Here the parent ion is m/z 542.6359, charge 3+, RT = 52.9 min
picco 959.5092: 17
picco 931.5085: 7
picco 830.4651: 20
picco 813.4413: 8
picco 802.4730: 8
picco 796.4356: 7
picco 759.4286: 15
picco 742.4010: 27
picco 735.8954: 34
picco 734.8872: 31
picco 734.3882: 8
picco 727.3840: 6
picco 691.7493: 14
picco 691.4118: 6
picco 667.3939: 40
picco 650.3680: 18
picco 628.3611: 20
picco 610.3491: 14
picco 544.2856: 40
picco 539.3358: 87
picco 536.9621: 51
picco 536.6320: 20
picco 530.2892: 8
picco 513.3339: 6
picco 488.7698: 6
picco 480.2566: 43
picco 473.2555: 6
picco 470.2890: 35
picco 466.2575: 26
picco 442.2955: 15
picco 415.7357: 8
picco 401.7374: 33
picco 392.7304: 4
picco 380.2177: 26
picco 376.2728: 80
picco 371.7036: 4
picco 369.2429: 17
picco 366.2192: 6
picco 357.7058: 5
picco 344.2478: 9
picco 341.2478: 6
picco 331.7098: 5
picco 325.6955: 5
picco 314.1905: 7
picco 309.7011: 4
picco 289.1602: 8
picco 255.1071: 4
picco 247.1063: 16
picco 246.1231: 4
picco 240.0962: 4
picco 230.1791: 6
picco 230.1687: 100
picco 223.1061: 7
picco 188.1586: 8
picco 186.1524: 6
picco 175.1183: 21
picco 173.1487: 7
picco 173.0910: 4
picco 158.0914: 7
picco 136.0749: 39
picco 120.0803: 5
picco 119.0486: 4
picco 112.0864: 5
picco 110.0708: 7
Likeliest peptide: [TMT6plex]-RTASNAEQYK[TMT6plex] [near certain, 99%]
Precursor error: -4.9 ppm
Share of listed intensity explained: 65%
Bond coverage: 5 of 9
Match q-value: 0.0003
Neutral mass: 1624.886 Da
Ions assigned:
230.1687  tag ion
539.3358  y2
376.2728  y1
536.9621  parent-NH3 3+
480.2566  b7 2+
544.2856  b8 2+
667.3939  y3
136.0749  imm. Y
470.2890  b2-NH3
742.4010  b5-NH3
380.2177  b5 2+
830.4651  b6
628.3611  b4-NH3
536.6320  parent-H2O 3+
650.3680  y3-NH3
959.5092  b7
759.4286  b5
415.7357  b6 2+
813.4413  b6-NH3
802.4730  a6
314.1905  b4-H2O 2+
931.5085  a7
796.4356  y4
112.0864  imm. R-NH3
371.7036  b5-NH3 2+
173.0910  internal-TA

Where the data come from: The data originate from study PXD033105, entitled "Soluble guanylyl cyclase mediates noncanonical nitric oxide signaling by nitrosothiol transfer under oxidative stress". Species listed for the study: Mus musculus and Rattus norvegicus. The digest was prepared with trypsin. The instrument used was Q Exactive HF.